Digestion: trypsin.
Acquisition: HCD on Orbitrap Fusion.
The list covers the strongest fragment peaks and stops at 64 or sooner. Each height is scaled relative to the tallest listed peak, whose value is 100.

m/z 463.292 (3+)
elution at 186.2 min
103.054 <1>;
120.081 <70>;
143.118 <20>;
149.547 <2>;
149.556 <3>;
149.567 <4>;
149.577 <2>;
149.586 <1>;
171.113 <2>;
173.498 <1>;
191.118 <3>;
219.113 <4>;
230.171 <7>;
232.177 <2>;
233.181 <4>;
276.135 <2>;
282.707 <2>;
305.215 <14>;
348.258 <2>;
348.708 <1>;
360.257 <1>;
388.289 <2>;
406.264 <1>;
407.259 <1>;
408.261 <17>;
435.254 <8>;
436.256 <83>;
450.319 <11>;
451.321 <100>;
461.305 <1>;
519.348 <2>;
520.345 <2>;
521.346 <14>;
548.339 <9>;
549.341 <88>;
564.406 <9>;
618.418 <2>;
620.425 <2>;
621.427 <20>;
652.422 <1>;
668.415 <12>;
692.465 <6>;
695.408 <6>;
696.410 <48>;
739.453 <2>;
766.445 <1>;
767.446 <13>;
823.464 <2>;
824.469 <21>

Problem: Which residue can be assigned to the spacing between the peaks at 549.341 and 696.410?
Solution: The interval measures 147.069 and matches phenylalanine (F), residue mass 147.068.

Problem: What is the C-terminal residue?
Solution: Lysine, K.

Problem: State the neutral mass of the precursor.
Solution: The calculation (m/z − 1.00728) × 3 returns 1386.854 Da.

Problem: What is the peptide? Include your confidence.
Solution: [TMTpro]-MIFAGIK[TMTpro] (prob. 99%)

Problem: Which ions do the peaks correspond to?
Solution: 120.08 (imm(F)) | 143.12 (internal GI-CO) | 171.11 (internal GI) | 191.12 (internal FA-CO) | 219.11 (internal FA) | 276.14 (internal FAG) | 282.71 (y(2)++) | 305.22 (whole tag) | 408.26 (a(1)) | 436.26 (b(1)) | 451.32 (y(1)) | 521.35 (a(2)) | 549.34 (b(2)) | 564.41 (y(2)) | 621.43 (y(3)) | 668.42 (a(3)) | 692.47 (y(4)) | 696.41 (b(3)) | 739.45 (a(4)) | 767.45 (b(4)) | 824.47 (b(5))